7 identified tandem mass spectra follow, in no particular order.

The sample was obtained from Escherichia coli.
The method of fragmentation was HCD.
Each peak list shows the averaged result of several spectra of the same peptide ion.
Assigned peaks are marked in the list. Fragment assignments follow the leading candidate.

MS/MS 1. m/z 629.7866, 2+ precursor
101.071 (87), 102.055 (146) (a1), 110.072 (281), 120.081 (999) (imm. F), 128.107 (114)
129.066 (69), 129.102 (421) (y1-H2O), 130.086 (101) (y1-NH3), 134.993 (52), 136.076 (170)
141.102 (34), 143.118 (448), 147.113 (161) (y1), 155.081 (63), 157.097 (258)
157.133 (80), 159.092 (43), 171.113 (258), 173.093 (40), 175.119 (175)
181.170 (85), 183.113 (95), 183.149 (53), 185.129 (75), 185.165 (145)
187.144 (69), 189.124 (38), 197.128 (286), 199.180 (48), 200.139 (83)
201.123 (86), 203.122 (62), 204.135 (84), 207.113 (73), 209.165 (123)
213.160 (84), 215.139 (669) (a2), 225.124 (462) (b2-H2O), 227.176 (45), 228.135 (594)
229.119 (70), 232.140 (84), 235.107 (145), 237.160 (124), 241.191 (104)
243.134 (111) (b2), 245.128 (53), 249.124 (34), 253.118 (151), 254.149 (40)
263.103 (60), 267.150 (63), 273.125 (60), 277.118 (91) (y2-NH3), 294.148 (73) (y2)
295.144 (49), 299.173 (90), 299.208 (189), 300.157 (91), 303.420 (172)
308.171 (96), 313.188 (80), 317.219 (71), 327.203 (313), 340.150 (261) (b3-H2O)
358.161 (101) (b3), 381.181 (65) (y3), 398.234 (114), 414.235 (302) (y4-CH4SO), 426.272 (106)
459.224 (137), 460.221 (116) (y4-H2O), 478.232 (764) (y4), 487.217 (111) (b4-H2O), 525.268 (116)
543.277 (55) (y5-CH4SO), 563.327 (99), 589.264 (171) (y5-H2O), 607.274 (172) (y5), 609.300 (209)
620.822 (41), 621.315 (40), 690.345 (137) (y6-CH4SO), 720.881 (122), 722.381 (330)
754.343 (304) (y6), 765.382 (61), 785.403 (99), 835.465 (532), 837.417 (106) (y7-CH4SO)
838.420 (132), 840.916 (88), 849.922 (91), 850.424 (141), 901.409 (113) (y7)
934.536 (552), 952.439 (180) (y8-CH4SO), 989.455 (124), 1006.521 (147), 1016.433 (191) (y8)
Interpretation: ELDFFEPSM(+15.99)K
Certainty: 99%
Close rivals: none found
PTMs: oxidation on M9; Formula: C57H83N11O19S; Share of listed intensity explained: 40%; Bonds covered: 8 of 9; Residues whose order the peaks leave open: E1-L2

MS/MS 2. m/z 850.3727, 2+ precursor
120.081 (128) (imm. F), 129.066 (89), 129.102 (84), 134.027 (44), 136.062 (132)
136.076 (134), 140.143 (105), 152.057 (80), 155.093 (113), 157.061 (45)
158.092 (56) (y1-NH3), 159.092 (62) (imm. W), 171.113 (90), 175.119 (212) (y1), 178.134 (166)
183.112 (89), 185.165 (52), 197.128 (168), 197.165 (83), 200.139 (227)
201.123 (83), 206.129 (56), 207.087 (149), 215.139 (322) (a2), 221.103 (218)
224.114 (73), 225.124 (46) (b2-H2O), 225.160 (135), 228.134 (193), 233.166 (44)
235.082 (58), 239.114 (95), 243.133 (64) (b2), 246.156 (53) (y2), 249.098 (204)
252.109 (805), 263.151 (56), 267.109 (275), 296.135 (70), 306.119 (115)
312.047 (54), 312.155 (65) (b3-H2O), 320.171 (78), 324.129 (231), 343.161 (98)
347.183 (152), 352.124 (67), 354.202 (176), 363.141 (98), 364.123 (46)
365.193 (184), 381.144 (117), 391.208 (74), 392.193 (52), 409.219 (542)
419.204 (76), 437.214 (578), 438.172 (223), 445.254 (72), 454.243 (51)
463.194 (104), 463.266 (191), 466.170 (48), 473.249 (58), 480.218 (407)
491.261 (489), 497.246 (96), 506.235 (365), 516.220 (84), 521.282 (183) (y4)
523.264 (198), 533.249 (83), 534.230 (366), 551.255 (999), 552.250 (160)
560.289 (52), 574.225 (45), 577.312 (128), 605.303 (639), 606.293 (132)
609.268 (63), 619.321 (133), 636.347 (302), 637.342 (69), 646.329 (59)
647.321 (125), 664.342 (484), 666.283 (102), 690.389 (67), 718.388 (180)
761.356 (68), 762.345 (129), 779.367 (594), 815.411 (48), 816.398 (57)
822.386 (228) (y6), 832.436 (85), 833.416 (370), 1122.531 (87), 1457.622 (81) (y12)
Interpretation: EISSC(+57.02)SN(+0.98)VWDFQAR
Certainty: 90%
Close rivals: none found
PTMs: carbamidomethylation on C5 and deamidation on N7; Formula: C72H106N20O26S; Share of listed intensity explained: 9%; Bonds covered: 5 of 13; Protein: Serine--tRNA ligase (serS, P0A8L1); Residues whose order the peaks leave open: E1-I2, S3-V8, W9-D10, F11-Q12

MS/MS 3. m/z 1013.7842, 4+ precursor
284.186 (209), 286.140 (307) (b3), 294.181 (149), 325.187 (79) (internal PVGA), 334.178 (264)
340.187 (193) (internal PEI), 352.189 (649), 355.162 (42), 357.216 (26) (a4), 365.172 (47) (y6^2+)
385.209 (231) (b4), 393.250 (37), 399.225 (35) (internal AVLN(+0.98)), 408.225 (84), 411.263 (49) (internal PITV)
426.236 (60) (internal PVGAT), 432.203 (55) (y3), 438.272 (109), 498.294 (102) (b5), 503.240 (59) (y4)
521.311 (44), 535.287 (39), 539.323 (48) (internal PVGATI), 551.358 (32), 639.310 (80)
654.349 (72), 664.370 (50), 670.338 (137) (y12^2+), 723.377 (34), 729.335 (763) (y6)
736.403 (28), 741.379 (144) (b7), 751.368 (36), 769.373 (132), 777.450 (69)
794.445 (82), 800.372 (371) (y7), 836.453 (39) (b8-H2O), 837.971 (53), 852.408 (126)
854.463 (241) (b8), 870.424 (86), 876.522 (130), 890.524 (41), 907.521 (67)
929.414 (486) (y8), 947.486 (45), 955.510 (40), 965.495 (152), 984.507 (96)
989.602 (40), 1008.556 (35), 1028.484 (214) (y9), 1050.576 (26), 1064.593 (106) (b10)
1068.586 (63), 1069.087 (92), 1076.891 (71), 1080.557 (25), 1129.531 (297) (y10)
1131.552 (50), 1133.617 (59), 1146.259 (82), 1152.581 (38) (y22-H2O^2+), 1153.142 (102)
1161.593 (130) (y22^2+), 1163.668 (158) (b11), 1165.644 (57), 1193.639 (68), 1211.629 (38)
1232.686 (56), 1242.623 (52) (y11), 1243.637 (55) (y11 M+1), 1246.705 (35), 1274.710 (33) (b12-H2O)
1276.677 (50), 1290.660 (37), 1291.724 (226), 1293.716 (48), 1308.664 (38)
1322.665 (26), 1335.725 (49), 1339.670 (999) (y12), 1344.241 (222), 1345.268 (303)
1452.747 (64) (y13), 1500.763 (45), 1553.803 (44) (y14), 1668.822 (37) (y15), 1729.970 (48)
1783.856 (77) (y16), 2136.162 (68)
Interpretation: DVAVLN(+0.98)QLPLVEPEIVPVGATIDDTLPITVEAPEAC(+57.02)PR
Certainty: 98%
Close rivals: none found
PTMs: deamidation on N6 and carbamidomethylation on C36; Formula: C180H295N43O60S; Share of listed intensity explained: 53%; Bonds covered: 21 of 37; Residues whose order the peaks leave open: D1-A3, N6-Q7, P9-L10, E12-V16, P17-I22, P33-E34, C36-R38

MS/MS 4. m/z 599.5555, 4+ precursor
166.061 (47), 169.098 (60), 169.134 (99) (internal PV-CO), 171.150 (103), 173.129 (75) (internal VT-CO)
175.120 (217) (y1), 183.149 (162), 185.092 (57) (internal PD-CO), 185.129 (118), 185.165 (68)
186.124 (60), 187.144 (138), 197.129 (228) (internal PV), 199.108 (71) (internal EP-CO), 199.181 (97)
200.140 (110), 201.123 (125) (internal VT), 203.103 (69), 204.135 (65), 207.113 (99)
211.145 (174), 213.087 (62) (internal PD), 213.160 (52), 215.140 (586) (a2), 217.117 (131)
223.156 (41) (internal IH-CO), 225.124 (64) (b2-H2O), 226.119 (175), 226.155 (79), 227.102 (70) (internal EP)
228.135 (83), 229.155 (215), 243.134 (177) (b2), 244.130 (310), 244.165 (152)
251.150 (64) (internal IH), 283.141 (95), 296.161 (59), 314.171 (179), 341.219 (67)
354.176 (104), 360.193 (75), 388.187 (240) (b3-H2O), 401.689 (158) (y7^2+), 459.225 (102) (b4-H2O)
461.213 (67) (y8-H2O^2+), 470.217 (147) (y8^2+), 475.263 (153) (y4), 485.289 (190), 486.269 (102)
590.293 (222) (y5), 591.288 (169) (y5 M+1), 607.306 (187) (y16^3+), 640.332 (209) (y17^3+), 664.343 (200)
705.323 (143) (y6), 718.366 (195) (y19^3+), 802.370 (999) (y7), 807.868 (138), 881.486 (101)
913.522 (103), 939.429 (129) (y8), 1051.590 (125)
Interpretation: ELYAVANREPVTIHPDDAQTR
Certainty: 90%
Close rivals: none found
PTMs: none; Formula: C103H163N31O35; Share of listed intensity explained: 55%; Bonds covered: 9 of 20; Residues whose order the peaks leave open: E1-L2, Y3-A4, A6-I13, A18-T20

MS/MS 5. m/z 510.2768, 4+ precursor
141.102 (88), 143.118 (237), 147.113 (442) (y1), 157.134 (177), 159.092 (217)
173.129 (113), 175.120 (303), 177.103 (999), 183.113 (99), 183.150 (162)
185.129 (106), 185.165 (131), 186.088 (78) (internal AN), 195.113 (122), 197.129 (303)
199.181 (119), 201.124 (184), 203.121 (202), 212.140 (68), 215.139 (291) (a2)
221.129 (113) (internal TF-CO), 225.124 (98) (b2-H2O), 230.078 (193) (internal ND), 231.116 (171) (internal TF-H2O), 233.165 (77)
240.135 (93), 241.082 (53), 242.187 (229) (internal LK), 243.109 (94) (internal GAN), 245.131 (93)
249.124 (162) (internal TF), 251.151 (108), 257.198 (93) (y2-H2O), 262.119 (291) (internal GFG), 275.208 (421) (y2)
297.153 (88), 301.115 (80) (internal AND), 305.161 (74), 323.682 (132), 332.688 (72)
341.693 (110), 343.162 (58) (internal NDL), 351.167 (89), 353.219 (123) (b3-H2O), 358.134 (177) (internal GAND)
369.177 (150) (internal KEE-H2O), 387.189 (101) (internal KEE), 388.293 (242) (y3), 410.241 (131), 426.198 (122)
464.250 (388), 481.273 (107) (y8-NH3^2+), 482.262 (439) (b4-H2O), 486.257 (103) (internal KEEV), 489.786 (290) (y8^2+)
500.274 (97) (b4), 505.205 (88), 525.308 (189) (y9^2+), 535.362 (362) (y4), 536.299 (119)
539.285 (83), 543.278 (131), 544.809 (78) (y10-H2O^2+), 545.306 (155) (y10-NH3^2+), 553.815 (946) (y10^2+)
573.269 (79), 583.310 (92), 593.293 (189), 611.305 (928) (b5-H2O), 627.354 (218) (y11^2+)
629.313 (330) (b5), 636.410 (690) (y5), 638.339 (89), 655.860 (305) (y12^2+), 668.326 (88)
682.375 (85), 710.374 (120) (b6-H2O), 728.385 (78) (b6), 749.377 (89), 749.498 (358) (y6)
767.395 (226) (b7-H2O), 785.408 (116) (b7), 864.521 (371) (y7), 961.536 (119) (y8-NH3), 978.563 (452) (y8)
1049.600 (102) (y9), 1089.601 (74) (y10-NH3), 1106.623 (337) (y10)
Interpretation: ELKEEVGFGANDLTFLKK
Certainty: 99%
Close rivals: none found
PTMs: none; Formula: C93H148N22O29; Share of listed intensity explained: 64%; Bonds covered: 14 of 17; Protein: ADP compounds hydrolase NudE (nudE, P45799); Residues whose order the peaks leave open: E1-E4

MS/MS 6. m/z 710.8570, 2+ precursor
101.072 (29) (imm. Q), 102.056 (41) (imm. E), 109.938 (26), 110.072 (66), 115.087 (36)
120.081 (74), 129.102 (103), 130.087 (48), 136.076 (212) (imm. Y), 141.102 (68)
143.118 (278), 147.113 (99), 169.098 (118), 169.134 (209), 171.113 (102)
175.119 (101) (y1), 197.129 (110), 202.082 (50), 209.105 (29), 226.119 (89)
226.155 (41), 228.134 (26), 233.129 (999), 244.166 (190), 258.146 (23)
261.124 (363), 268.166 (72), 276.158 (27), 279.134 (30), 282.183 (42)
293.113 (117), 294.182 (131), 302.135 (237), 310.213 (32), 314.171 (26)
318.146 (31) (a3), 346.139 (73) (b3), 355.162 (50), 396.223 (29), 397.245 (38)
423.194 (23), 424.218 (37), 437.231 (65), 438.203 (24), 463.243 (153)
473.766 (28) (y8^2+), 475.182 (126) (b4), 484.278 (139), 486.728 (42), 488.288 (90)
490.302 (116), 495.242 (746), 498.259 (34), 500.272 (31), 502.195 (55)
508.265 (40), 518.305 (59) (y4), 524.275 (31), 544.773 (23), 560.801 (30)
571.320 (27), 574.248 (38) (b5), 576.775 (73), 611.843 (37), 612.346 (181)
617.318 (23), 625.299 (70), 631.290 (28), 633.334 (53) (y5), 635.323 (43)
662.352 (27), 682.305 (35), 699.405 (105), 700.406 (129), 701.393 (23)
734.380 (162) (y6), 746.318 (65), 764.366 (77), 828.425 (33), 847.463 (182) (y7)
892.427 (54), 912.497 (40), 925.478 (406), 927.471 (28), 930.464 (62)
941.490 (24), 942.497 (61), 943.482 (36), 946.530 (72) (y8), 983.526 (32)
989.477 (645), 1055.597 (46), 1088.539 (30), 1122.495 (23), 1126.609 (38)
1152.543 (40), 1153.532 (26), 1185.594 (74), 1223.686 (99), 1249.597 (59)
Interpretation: E(-18.01)AYEVLTDSQKR
Certainty: 90%
Close rivals: none found
PTMs: cyclisation to pyroglutamate on E1; Formula: C61H97N17O22; Share of listed intensity explained: 12%; Bonds covered: 7 of 11; Protein: Chaperone protein DnaJ (dnaJ, P08622); Residues whose order the peaks leave open: E1-Y3, S9-K11

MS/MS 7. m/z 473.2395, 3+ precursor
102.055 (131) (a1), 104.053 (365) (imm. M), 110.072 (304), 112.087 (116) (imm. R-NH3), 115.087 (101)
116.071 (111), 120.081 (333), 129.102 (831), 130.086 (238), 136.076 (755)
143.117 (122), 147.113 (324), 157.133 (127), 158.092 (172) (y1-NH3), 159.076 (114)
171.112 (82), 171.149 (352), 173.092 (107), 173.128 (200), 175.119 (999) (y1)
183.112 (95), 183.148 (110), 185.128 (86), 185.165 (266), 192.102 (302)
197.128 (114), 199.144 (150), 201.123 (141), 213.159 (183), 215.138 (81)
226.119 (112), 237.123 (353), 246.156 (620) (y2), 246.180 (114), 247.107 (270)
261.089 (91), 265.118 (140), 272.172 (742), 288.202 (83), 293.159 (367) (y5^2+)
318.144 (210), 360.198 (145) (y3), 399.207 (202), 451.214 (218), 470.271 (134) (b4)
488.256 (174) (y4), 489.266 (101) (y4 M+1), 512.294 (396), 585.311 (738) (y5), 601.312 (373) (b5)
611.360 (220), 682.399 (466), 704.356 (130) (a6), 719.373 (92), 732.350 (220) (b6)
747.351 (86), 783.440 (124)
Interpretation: ERLAMMTPQNAR
Certainty: 99%
Close rivals: none found
PTMs: none; Formula: C57H100N20O18S2; Share of listed intensity explained: 33%; Bonds covered: 8 of 11; Protein: Protease 3 (ptrA, P05458); Residues whose order the peaks leave open: E1-A4